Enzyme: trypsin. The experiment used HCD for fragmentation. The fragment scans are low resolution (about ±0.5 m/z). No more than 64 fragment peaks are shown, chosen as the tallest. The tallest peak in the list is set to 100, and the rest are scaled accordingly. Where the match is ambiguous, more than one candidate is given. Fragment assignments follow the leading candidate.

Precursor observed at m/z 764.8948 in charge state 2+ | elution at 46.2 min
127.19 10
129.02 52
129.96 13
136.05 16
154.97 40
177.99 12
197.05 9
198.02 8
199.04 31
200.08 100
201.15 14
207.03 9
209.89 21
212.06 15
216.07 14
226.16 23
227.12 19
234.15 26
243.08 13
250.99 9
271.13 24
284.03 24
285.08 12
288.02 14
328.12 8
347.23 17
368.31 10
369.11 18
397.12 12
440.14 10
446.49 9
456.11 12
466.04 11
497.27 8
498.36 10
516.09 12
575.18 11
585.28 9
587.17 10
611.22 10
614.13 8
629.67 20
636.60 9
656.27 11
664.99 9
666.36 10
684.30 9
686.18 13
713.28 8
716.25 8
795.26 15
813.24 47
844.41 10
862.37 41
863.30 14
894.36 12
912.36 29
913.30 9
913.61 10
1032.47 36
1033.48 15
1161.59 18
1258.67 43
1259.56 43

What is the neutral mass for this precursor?
By the relation M = (m/z − 1.00728) × 2, M is 1527.775 Da.

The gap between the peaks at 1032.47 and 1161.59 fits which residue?
The separation is 129.12, consistent with glutamate (E) at residue mass 129.04.

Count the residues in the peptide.
It contains 16 residues.

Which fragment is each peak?
234.15,y2 +SK
347.23,y3 +I
862.37,y8
1032.47,y10 +GL
1161.59,y11 +E
1258.67,y12 +P
129.02,b2 +GA
200.08,b3 +A
271.13,b4 +A
368.31,b5 +P
497.27,b6 +E
216.07,y2-H2O
844.41,y8-H2O
243.08,a4
863.30,y8 isotope
1033.48,y10 isotope

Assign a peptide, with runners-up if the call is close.
* GAAAPEGLSEAEVISK (confidence 99%)

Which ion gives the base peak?
m/z 200.08 = b3; the first 3 residues (GAA), charge 1+.

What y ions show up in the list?
y2, y3, y8, y10, y11 and y12.

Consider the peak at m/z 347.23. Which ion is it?
m/z 347.23 = y3; the last 3 residues (ISK), charge 1+.

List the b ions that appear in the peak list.
b2, b3, b4, b5 and b6.